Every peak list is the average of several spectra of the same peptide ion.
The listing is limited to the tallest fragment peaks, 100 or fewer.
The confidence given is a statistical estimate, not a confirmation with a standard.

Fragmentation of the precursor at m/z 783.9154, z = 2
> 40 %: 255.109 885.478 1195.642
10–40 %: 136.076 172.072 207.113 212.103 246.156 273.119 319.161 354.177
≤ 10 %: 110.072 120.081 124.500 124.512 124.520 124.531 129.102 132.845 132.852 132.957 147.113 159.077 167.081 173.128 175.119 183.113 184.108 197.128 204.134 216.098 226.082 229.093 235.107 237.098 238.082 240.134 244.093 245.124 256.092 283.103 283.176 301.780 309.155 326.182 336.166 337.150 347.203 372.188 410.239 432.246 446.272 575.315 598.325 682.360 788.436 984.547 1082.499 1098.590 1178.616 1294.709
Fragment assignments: 159.077 -> int(GT), 172.072 -> b2+, 175.119 -> y1+, 184.108 -> int(PN-CO), 197.128 -> int(VP), 212.103 -> int(PN), 245.124 -> a3+, 246.156 -> y2+, 255.109 -> b3-H2O+, 256.092 -> b3-NH3+, 273.119 -> b3+, 347.203 -> y3+, 354.177 -> b4-H2O+, 372.188 -> b4+, 410.239 -> int(VPNV), 446.272 -> y4+, 575.315 -> y5+, 598.325 -> y11++, 885.478 -> y8+, 984.547 -> y9+, 1098.590 -> y10+, 1178.616 -> y11-NH3+, 1195.642 -> y11+, 1294.709 -> y12+
Best hit: NGTVPNVPNVEVTAR
ID confidence: almost certain
Alternative assignments: -
Modifications: none
Calculated monoisotopic mass: 1565.8162 Da
Explained intensity: 69%
Bonds covered: 11 of 14
Protein: Uncharacterized protein YbjD (ybjD, P75828)
Position in protein: 170-184
Taxon: Escherichia coli
Order taken from the database: N1-G2, P8-V10

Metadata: Sampled organism(s): Escherichia coli. The spectra were recorded with HCD fragmentation.